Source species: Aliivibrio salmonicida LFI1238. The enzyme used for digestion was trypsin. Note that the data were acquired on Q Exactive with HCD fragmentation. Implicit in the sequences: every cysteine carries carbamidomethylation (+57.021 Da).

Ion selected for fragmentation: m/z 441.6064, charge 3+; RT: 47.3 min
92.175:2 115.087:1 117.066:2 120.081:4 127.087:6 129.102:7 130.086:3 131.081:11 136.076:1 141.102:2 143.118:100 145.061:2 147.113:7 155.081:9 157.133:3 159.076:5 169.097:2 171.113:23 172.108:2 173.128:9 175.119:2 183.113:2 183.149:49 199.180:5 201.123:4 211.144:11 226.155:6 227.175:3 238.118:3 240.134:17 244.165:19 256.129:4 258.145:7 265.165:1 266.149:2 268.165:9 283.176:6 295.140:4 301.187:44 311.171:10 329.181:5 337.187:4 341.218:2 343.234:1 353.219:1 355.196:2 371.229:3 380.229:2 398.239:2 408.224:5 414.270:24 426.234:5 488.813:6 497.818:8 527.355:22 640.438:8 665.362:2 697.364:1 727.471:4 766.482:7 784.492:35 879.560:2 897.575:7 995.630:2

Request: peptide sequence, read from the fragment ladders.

Precursor at m/z 441.6064 and 3+, hence neutral mass 1321.797 Da.

Reading from the C-terminal end, the y series starts at water plus a proton (19.018):
y1 147.113: +128.095 = K
y2 244.165: +97.052 = P
y3 301.187: +57.022 = G
y4 414.270: +113.083 = L/I
y5 527.355: +113.085 = L/I
y6 640.438: +113.083 = L/I
y7 727.471: +87.033 = S
y8 784.492: +57.021 = G
y9 897.575: +113.083 = L/I
Between the last y ion and the whole peptide (MH+): 425.23 = a gap, left open

b series, N-terminal residue first, counted from a proton (1.007):
b2 171.113: +170.106 = possibly A + V, or G + L/I (order not shown)
b3 258.145: +87.032 = S
b4 329.181: +71.036 = A
b5 426.234: +97.053 = P

These steps get as far as [170.106 Da]SAPLGSLLLGPK, leaving the gaps open. Mass does not tell L from I, so L stands for either.

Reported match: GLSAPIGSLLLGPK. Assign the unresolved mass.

The gap of 170.106 is GL, calculated 170.106.
Its calculated mass is 1321.797 Da, and the precursor gives 1321.797.

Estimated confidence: 99%
Fragment annotation: 117.066 -> int GS-CO, 127.087 -> int GP-CO, 129.102 -> y1-H2O, 130.086 -> y1-NH3, 131.081 -> int SA-CO, 141.102 -> int AP-CO, 143.118 -> a2, 145.061 -> int GS, 147.113 -> y1, 155.081 -> int GP, 159.076 -> int SA, 169.097 -> int AP, 171.113 -> b2, 173.128 -> int LS-CO, 183.113 -> int LS-H2O, 183.149 -> int PI-CO, 199.180 -> int LL-CO, 201.123 -> int LS, 211.144 -> int PI, 226.155 -> y2-H2O, 227.175 -> int LL, 238.118 -> int SAP-H2O, 240.134 -> b3-H2O, 244.165 -> y2, 256.129 -> int SAP, 258.145 -> b3, 268.165 -> int PIG, 283.176 -> y3-H2O, 301.187 -> y3, 311.171 -> b4-H2O, 329.181 -> b4, 355.196 -> int PIGS, 371.229 -> int IGSL, 398.239 -> a5, 408.224 -> b5-H2O, 414.270 -> y4, 426.234 -> b5, 488.813 -> y10-H2O^2+, 497.818 -> y10^2+, 527.355 -> y5, 640.438 -> y6, 665.362 -> b8-H2O, 727.471 -> y7, 766.482 -> y8-H2O, 784.492 -> y8, 879.560 -> y9-H2O, 897.575 -> y9